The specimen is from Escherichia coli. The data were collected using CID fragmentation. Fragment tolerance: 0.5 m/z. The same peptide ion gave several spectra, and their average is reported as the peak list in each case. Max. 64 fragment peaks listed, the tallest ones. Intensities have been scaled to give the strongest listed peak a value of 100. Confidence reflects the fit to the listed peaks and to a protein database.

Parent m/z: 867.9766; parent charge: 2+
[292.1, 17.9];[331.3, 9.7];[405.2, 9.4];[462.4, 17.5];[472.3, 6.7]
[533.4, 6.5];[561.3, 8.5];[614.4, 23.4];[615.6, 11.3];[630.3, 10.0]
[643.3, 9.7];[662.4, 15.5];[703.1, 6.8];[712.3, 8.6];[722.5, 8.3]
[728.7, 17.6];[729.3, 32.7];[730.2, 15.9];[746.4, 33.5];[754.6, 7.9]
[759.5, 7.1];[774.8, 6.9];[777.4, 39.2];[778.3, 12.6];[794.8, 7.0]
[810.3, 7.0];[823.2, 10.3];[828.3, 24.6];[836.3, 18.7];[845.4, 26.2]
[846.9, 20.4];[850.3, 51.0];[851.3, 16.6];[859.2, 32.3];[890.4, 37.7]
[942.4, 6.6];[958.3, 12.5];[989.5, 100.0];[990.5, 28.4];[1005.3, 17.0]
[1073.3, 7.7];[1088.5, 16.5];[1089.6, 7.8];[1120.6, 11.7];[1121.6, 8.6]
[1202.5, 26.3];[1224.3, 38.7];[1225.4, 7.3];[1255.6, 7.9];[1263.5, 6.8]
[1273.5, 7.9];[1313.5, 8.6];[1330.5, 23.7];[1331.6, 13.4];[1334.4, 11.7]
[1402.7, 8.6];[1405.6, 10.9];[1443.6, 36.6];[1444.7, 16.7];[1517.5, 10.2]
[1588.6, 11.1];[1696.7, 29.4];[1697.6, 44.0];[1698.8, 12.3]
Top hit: YQIQNVVLDTVMLAK
Est. probability: 99%
Elemental formula: C78H131N19O23S
Matched intensity: 60%
Backbone bonds with an ion: 13 of 14
Protein's organism: Escherichia coli
Residues whose order the peaks leave open: Y1-Q2
Marked peaks: 292.1 (b2) | 331.3 (y3) | 405.2 (b3) | 462.4 (y4) | 533.4 (b4) | 561.3 (y5) | 630.3 (b5-NH3) | 662.4 (y6) | 722.5 (y13^2+) | 729.3 (b6-NH3) | 730.2 (b6-NH3 M+1) | 746.4 (b6) | 759.5 (y7-H2O) | 777.4 (y7) | 778.3 (y7 M+1) | 828.3 (b7-NH3) | 845.4 (b7) | 859.2 (precursor-H2O^2+) | 890.4 (y8) | 958.3 (b8) | 989.5 (y9) | 990.5 (y9 M+1) | 1073.3 (b9) | 1088.5 (y10) | 1089.6 (y10 M+1) | 1202.5 (y11) | 1255.6 (b11-H2O) | 1273.5 (b11) | 1330.5 (y12) | 1331.6 (y12 M+1) | 1443.6 (y13) | 1444.7 (y13 M+1) | 1517.5 (b13) | 1588.6 (b14)